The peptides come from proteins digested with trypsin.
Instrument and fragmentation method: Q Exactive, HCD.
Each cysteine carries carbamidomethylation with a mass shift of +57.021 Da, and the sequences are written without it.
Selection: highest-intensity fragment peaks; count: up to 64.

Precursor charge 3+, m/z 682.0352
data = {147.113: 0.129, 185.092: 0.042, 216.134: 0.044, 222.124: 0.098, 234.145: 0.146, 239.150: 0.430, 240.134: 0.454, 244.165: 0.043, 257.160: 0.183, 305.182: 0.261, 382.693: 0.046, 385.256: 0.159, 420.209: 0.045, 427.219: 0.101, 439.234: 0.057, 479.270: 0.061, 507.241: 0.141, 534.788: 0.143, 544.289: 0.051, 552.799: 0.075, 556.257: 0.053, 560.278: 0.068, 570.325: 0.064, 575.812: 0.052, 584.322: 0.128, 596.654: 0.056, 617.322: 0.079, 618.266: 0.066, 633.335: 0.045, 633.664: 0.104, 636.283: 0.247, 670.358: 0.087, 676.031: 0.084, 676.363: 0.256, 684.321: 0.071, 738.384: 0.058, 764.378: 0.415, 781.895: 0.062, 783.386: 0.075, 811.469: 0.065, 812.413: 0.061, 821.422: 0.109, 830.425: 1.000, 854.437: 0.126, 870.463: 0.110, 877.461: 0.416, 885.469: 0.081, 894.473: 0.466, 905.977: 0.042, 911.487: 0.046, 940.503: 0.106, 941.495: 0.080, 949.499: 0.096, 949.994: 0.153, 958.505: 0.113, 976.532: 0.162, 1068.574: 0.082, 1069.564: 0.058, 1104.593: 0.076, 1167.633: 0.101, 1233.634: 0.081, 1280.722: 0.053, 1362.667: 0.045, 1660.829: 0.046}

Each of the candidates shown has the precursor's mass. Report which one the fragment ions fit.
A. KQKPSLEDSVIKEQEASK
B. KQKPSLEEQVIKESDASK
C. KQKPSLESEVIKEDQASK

B. Compare the matched b and y ions: 17 for A, 33 for B and 17 for C.

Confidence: very high, 99%
Annotated peaks: 830.425 y15++, 894.473 y16++, 240.134 b2-NH3, 239.150 b2-H2O, 877.461 y8, 764.378 y7, 305.182 y3, 676.363 precursor-NH3+++, 636.283 y6, 257.160 b2, 976.532 y9, 385.256 b3, 949.994 y17-NH3++, 234.145 y2, 534.788 b9++, 507.241 y5, 147.113 y1, 584.322 b10++, 958.505 y17++, 870.463 b15++, 821.422 y15-H2O++, 940.503 b8, 427.219 int(PSLE), 1167.633 b10, 949.499 b17++, 676.031 precursor-H2O+++, 1068.574 b9, 1233.634 y11, 885.469 y16-H2O++, 617.322 y11++, 1104.593 y10, 552.799 y10++, 684.321 int(PSLEEQ), 811.469 b7, 781.895 y14++, 738.384 y13++, 439.234 y8++, 596.654 y16+++, 1280.722 b11, 575.812 b10-NH3++, 544.289 y10-NH3++, 382.693 y7++, 420.209 y4, 1362.667 y12, 216.134 y2-H2O, 905.977 b16++, 185.092 int(PS)